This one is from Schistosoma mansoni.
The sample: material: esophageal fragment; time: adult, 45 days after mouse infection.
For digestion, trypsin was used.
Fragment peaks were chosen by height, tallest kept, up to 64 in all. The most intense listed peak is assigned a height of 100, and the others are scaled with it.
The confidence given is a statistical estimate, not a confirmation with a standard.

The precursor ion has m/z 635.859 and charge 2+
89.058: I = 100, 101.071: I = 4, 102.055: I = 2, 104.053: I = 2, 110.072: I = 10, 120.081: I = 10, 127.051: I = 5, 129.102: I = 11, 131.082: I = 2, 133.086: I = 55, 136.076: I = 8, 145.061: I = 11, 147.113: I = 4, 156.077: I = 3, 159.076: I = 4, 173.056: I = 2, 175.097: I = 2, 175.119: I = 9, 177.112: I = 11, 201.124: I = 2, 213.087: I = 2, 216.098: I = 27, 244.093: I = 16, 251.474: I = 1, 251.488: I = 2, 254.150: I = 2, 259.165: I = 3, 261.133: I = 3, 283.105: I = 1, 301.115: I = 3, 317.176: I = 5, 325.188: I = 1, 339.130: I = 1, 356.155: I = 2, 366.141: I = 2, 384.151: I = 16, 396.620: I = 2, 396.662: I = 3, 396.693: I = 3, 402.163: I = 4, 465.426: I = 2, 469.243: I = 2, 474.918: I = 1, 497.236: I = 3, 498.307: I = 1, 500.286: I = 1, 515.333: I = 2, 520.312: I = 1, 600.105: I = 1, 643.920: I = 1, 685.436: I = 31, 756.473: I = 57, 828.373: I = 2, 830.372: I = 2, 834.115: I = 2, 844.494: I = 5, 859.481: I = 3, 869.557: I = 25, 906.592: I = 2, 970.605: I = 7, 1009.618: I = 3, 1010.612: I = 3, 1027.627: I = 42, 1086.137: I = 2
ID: [Carbamidomethyl]-DAGTIAGLNILR (prob. 85%)
Molecular formula: C54H95N17O18; Bond coverage: 8 of 11; Protein: Putative heat shock protein 70 (Hsp70) (G4V910); Taxon: Schistosoma mansoni
Assigned peaks:
- y1, 175.12
- y4, 515.33
- y6, 685.44
- y7, 756.47
- y8, 869.56
- y9, 970.61
- y10, 1027.63
- b1, 173.06
- b2, 244.09
- b3, 301.12
- b4, 402.16
- y4-NH3, 498.31
- y10-H2O, 1009.62
- b3-H2O, 283.11
- b4-H2O, 384.15
- b5-H2O, 497.24
- a1, 145.06
- a2, 216.10
- GT-CO internal, 131.08
- GT internal, 159.08